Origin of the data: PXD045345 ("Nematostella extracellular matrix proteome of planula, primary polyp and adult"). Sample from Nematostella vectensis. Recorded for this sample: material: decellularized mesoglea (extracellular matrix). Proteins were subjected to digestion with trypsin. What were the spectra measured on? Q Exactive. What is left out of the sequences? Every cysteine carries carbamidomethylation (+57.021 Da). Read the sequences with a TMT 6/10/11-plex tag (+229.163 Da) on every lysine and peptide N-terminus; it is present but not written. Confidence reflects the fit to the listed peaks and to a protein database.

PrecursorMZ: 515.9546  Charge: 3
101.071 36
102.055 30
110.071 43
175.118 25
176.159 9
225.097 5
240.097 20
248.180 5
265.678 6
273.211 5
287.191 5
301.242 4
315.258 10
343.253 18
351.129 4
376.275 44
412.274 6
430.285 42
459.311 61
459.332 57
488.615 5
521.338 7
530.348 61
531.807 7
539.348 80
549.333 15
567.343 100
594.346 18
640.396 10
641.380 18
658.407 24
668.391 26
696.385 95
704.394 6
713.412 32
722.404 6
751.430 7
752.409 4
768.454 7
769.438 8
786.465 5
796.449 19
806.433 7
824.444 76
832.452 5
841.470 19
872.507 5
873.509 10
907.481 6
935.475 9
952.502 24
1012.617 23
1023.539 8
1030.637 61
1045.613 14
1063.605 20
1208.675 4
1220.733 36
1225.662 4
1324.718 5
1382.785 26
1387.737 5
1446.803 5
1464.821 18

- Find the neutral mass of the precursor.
  1544.842 Da, which is the difference m/z − 1.00728 multiplied by 3.

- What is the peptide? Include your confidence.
  ISHEQQAM[Oxidation]K, 0.99

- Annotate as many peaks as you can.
  101.071 (imm. Q), 102.055 (imm. E), 110.071 (imm. H), 225.097 (int(SH)), 315.258 (a1), 343.253 (b1), 376.275 (y1), 412.274 (b2-H2O), 430.285 (b2), 459.311 (y2-CH4SO), 530.348 (y3-CH4SO), 539.348 (a3), 549.333 (b3-H2O), 567.343 (b3), 594.346 (y3), 658.407 (y4-CH4SO), 668.391 (a4), 696.385 (b4), 704.394 (y4-H2O), 722.404 (y4), 786.465 (y5-CH4SO), 796.449 (a5), 806.433 (b5-H2O), 824.444 (b5), 935.475 (b6-NH3), 952.502 (b6), 1023.539 (b7)

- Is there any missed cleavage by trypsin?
  None present.